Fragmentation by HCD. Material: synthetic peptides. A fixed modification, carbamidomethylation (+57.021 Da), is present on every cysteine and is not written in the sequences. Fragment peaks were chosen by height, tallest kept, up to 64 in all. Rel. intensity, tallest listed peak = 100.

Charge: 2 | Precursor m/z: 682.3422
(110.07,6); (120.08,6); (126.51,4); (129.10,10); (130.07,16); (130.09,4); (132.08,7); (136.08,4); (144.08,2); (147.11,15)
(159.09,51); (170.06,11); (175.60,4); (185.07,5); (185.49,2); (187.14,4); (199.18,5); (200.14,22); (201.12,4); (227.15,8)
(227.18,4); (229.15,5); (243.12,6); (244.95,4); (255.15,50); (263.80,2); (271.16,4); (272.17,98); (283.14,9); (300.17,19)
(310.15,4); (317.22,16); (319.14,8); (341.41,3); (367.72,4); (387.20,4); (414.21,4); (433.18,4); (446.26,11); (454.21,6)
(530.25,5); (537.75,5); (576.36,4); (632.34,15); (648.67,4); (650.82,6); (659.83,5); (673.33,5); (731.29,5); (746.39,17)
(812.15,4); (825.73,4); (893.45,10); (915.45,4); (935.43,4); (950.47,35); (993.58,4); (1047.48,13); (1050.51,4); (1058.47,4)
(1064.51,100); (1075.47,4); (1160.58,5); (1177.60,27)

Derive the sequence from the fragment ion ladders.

Since the precursor at m/z 682.3422 has charge 2+, its neutral mass is 1362.670 Da.

y series, read from the C-terminus, starting from water plus a proton (19.018):
y1 147.11: +128.09 = K
y3 317.22: +170.11 = a mass that would fit A + V, or G + L/I
y4 446.26: +129.04 = E
y5 632.34: +186.08 = W
y7 893.45: +261.11 = a mass that would fit F + N
y8 950.47: +57.02 = G
y9 1064.51: +114.04 = N
y10 1177.60: +113.09 = L/I
From the last y ion to the whole peptide (MH+): 186.08 = W

b series, reading in from the N-terminus, initial value a proton (1.007):
b2 300.17: +299.16 = a mass that would fit L/I + W
b3 414.21: +114.04 = N

Sequence with mass gaps: WLNG[261.11]WE[170.11]K. I and L are not distinguished.

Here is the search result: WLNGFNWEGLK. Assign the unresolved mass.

261.11 = FN (calculated 261.111)
170.11 = GL (calculated 170.106)
The whole peptide comes to 1362.672 Da, against 1362.670 measured.

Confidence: 0.99
Annotation: 147.11 = y(1) | 317.22 = y(3) | 446.26 = y(4) | 632.34 = y(5) | 893.45 = y(7) | 950.47 = y(8) | 1064.51 = y(9) | 1177.60 = y(10) | 300.17 = b(2) | 414.21 = b(3) | 129.10 = y(1)-18 | 130.09 = y(1)-17 | 1160.58 = y(10)-17 | 272.17 = a(2) | 319.14 = int NGF | 433.18 = int NGFN | 120.08 = imm(F) | 159.09 = imm(W)